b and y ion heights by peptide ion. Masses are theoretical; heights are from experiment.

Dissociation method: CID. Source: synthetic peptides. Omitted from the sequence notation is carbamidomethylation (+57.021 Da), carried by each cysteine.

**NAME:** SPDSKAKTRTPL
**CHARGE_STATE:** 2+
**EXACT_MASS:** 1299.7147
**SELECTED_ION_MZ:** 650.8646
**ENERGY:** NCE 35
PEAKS
[185.092, 3] [b2]
[229.155, 7] [y2]
[300.119, 15] [b3]
[330.202, 6] [y3]
[387.151, 15] [b4]
[486.303, 12] [y4]
[501.309, 100] [y9²⁺]
[515.246, 18] [b5]
[536.791, 15] [b10²⁺]
[558.822, 50] [y10²⁺]
[585.317, 3] [b11²⁺]
[586.283, 31] [b6]
[587.351, 46] [y5]
[607.349, 21] [y11²⁺]
[714.378, 9] [b7]
[715.446, 49] [y6]
[786.483, 68] [y7]
[914.578, 16] [y8]
[971.527, 9] [b9]
[1001.610, 18] [y9]
[1072.575, 10] [b10]
[1116.637, 4] [y10]

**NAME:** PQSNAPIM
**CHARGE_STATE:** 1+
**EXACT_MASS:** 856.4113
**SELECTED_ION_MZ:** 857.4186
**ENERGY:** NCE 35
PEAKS
[313.151, 15] [b3]
[360.195, 25] [y3]
[427.194, 12] [b4]
[431.232, 8] [y4]
[498.231, 100] [b5]
[545.275, 3] [y5]
[595.283, 7] [b6]
[632.307, 13] [y6]
[708.367, 33] [b7]
[760.366, 2] [y7]

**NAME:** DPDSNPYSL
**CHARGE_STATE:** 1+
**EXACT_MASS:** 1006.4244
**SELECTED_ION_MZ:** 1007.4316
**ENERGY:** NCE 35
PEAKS
[328.114, 5] [b3]
[415.146, 3] [b4]
[479.250, 40] [y4]
[529.189, 44] [b5]
[593.293, 11] [y5]
[626.242, 7] [b6]
[680.325, 4] [y6]
[789.305, 56] [b7]
[876.337, 100] [b8]
[892.405, 8] [y8]

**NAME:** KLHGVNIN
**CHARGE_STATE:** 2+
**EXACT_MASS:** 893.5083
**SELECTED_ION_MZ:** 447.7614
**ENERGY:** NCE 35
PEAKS
[133.061, 8] [y1]
[242.186, 9] [b2]
[246.145, 10] [y2]
[325.193, 12] [b6²⁺]
[327.172, 1] [y6²⁺]
[360.188, 13] [y3]
[379.245, 32] [b3]
[381.735, 100] [b7²⁺]
[383.714, 1] [y7²⁺]
[436.267, 3] [b4]
[516.278, 12] [y5]
[535.335, 24] [b5]
[649.378, 16] [b6]
[653.337, 18] [y6]
[762.462, 40] [b7]
[766.421, 1] [y7]

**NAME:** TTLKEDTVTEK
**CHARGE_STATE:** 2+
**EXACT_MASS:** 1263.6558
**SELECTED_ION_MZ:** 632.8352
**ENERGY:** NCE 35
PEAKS
[203.103, 4] [b2]
[276.155, 5] [y2]
[316.187, 2] [b3]
[377.203, 18] [y3]
[444.282, 5] [b4]
[475.245, 20] [y8²⁺]
[476.271, 5] [y4]
[531.787, 75] [y9²⁺]
[559.782, 3] [b10²⁺]
[573.324, 17] [b5]
[577.319, 43] [y5]
[582.311, 18] [y10²⁺]
[688.351, 30] [b6]
[692.346, 31] [y6]
[789.399, 4] [b7]
[821.389, 100] [y7]
[888.467, 13] [b8]
[949.484, 50] [y8]
[989.515, 7] [b9]
[1062.568, 24] [y9]
[1118.558, 13] [b10]

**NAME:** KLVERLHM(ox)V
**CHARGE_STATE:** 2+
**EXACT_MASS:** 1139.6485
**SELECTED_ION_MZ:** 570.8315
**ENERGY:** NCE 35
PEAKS
[242.186, 3] [b2]
[265.122, 13] [y2]
[341.255, 13] [b3]
[400.708, 3] [y6²⁺]
[402.181, 10] [y3]
[438.774, 17] [b7²⁺]
[450.242, 7] [y7²⁺]
[470.297, 3] [b4]
[506.784, 53] [y8²⁺]
[512.292, 100] [b8²⁺]
[515.265, 7] [y4]
[626.398, 3] [b5]
[671.366, 7] [y5]
[739.482, 17] [b6]
[800.408, 13] [y6]
[876.541, 27] [b7]
[899.477, 33] [y7]
[1012.561, 17] [y8]

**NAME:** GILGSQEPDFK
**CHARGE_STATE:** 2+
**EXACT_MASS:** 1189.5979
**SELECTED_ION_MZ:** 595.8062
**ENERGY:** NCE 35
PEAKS
[284.197, 10] [b3]
[294.181, 11] [y2]
[341.218, 4] [b4]
[409.208, 2] [y3]
[428.250, 5] [b5]
[506.261, 42] [y4]
[510.753, 100] [y9²⁺]
[556.309, 10] [b6]
[567.295, 2] [y10²⁺]
[635.304, 19] [y5]
[685.352, 28] [b7]
[763.362, 14] [y6]
[782.404, 1] [b8]
[850.394, 16] [y7]
[897.431, 11] [b9]
[907.416, 60] [y8]
[1020.500, 14] [y9]
[1044.500, 10] [b10]

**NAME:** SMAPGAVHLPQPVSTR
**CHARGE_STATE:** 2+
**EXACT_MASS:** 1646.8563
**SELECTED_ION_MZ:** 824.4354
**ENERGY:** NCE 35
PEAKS
[363.199, 3] [y3]
[462.267, 3] [y4]
[515.228, 3] [b6]
[517.791, 2] [y9²⁺]
[559.320, 10] [y5]
[567.325, 1] [y10²⁺]
[614.297, 4] [b7]
[631.354, 2] [y12²⁺]
[679.881, 100] [y13²⁺]
[687.378, 9] [y6]
[715.399, 22] [y14²⁺]
[751.356, 11] [b8]
[780.919, 2] [y15²⁺]
[784.431, 76] [y7]
[864.440, 31] [b9]
[897.515, 25] [y8]
[961.492, 1] [b10]
[1034.574, 38] [y9]
[1089.551, 8] [b11]
[1133.643, 10] [y10]
[1261.701, 2] [y12]
[1285.672, 3] [b13]
[1358.754, 5] [y13]

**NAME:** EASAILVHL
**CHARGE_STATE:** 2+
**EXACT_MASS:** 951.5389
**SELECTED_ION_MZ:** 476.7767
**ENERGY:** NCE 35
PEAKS
[201.087, 13] [b2]
[269.161, 100] [y2]
[288.119, 13] [b3]
[333.221, 3] [y6²⁺]
[359.156, 15] [b4]
[368.229, 77] [y3]
[376.737, 18] [y7²⁺]
[411.229, 82] [b8²⁺]
[412.255, 36] [y8²⁺]
[481.313, 85] [y4]
[585.324, 3] [b6]
[594.397, 56] [y5]
[665.434, 8] [y6]
[684.393, 8] [b7]
[752.466, 21] [y7]
[821.452, 21] [b8]
[823.504, 8] [y8]

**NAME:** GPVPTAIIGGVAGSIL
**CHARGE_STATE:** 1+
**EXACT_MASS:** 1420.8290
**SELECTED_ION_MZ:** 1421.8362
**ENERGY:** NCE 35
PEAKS
[452.250, 1] [b5]
[523.287, 3] [b6]
[616.366, 1] [y7]
[636.372, 9] [b7]
[673.388, 3] [y8]
[749.456, 22] [b8]
[786.472, 8] [y9]
[806.477, 11] [b9]
[863.499, 10] [b10]
[899.556, 3] [y10]
[962.567, 37] [b11]
[970.593, 2] [y11]
[1033.604, 36] [b12]
[1071.641, 1] [y12]
[1090.625, 23] [b13]
[1168.694, 43] [y13]
[1177.658, 32] [b14]
[1267.762, 2] [y14]
[1290.742, 100] [b15]
[1364.815, 2] [y15]